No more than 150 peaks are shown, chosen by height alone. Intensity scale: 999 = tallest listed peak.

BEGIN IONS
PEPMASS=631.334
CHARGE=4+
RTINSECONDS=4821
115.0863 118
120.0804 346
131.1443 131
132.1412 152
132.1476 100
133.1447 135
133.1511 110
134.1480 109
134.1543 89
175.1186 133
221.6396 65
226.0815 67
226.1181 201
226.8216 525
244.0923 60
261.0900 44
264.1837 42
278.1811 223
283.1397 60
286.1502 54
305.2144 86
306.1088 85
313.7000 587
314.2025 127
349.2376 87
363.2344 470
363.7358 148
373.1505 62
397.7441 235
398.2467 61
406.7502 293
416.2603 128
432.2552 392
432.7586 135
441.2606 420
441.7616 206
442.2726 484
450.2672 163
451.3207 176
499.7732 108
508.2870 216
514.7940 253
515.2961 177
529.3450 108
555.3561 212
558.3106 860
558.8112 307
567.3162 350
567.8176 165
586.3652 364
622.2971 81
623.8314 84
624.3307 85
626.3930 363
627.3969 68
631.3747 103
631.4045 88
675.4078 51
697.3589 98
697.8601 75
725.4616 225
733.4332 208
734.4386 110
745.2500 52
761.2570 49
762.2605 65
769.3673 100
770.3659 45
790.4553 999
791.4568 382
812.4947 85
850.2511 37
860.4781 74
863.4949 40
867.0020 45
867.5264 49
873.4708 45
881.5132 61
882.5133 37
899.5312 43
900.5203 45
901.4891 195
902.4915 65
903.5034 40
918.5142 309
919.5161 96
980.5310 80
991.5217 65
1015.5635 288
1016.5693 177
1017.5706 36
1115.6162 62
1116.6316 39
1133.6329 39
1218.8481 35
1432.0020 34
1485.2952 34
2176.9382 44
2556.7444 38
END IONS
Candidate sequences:
1) [TMTpro]-HLAVSSYAMENPQGFGLLQR (0.70)
2) [TMTpro]-HLAVSSFSMENPQGFGLLQR (0.20)
Another sequence also explains some of the peaks.
Marked peaks for the leading candidate: y1 (175.1186); y3 (416.2603); y4 (529.3450); y5 (586.3652); y6 (733.4332); y7 (790.4553); y8 (918.5142); y9 (1015.5635); y9++ (508.2870); b1 (442.2726); b1++ (221.6396); b2 (555.3561); b2++ (278.1811); b3 (626.3930); b3++ (313.7000); b4 (725.4616); b4++ (363.2344); b5 (812.4947); b5++ (406.7502); b6 (899.5312); b6++ (450.2672); b8 (1133.6329); b8++ (567.3162); b10++ (697.3589); y2-NH3 (286.1502); y8-NH3 (901.4891); y9-NH3++ (499.7732); b5-H2O++ (397.7441); b6-H2O (881.5132); b6-H2O++ (441.2606); b8-H2O (1115.6162); b8-H2O++ (558.3106); b9-H2O++ (623.8314); int EN-H2O (226.0815); int PQ (226.1181); int EN (244.0923); int ME (261.0900); int PQG (283.1397); imm(F) (120.0804); whole tag (305.2144); reporter (131.1443); reporter (132.1412); reporter (132.1476); reporter (133.1447); reporter (133.1511); reporter (134.1480); reporter (134.1543); b3++ M+1 (314.2025); b4++ M+1 (363.7358); b5-H2O++ M+1 (398.2467); b6-H2O++ M+1 (441.7616); b8-H2O++ M+1 (558.8112); b8++ M+1 (567.8176); b9-H2O++ M+1 (624.3307); b3 M+1 (627.3969); b10++ M+1 (697.8601); y6 M+1 (734.4386); y7 M+1 (791.4568); b6-H2O M+1 (882.5133); y8-NH3 M+1 (902.4915); y8 M+1 (919.5161); y9 M+1 (1016.5693); y9 M+2 (1017.5706)

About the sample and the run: The digest was prepared with trypsin. Which instrument? Orbitrap Fusion Lumos.